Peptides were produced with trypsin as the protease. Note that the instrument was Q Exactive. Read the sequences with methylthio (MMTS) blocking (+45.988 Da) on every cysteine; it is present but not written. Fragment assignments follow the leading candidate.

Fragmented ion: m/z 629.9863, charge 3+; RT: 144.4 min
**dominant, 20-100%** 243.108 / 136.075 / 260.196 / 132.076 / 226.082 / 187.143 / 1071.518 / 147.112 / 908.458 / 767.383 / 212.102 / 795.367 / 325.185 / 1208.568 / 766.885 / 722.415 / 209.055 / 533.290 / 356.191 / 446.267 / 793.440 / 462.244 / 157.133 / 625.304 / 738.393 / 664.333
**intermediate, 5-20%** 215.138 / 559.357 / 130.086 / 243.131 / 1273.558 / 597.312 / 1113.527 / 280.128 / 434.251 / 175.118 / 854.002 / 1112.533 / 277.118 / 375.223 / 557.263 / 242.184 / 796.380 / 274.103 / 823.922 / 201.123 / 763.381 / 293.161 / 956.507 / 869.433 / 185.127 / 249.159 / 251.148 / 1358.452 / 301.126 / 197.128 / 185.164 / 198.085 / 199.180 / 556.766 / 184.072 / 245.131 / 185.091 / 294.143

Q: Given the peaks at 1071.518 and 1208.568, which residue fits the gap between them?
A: Delta = 137.050; match: histidine (H) (residue mass 137.059).

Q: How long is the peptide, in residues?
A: Residues: 16.

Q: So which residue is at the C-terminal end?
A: K = lysine.

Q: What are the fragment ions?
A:
130.09	y1-NH3
136.08	imm Y
147.11	y1
212.10	internal PN
226.08	b2-NH3
242.18	y2-H2O
243.11	b2
245.13	internal LM
251.15	internal LH
260.20	y2
274.10	internal SAD
325.19	internal LPN
356.19	b3
375.22	y3
462.24	internal PNLH
533.29	y5
625.30	internal PNLHY
664.33	y6
738.39	internal PNLHYL
766.89	y13 2+
767.38	y13 2+ 13C
795.37	y7
908.46	y8
1071.52	y9
1208.57	y10

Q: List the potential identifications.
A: NQLPNLHYLMMSADLK
Probability correct: 99%

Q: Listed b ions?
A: b2 and b3.

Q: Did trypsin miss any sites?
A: No.

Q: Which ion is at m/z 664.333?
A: It is y6 at m/z 664.333: the last 6 residues (MSADLK), charge 1+.